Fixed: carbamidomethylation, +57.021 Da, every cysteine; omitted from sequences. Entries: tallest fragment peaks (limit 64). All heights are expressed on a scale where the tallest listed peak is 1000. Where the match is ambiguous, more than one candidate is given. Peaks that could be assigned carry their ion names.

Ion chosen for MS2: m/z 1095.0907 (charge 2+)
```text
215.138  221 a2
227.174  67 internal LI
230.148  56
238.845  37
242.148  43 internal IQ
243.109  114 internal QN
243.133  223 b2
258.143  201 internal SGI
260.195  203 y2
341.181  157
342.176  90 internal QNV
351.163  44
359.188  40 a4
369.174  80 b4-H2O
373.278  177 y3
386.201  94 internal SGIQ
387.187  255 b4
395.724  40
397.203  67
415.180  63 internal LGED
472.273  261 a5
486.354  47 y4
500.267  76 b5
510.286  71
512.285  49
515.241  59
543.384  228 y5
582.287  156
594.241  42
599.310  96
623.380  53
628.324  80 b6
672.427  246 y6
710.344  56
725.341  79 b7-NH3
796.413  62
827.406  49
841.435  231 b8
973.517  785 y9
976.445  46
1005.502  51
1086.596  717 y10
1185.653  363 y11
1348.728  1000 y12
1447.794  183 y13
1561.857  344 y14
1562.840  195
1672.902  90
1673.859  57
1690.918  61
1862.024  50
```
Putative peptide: LESGIQNVYVLGEDEGLILK 99%
Elemental formula: C98H161N23O33
Monoisotopic mass: 2188.1627 Da
Precursor error: +1.9 ppm
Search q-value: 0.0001
Observed mass: 2188.167 Da
Order not shown by the fragments: L1-E2, S3-G4, G12-D14, L19-K20

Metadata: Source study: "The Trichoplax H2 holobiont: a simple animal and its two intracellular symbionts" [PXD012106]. The sample comes from Trichoplax sp. H2. The sample: material: whole animals. Proteins were subjected to digestion with trypsin. The instrument was Q Exactive, and the fragmentation method was HCD.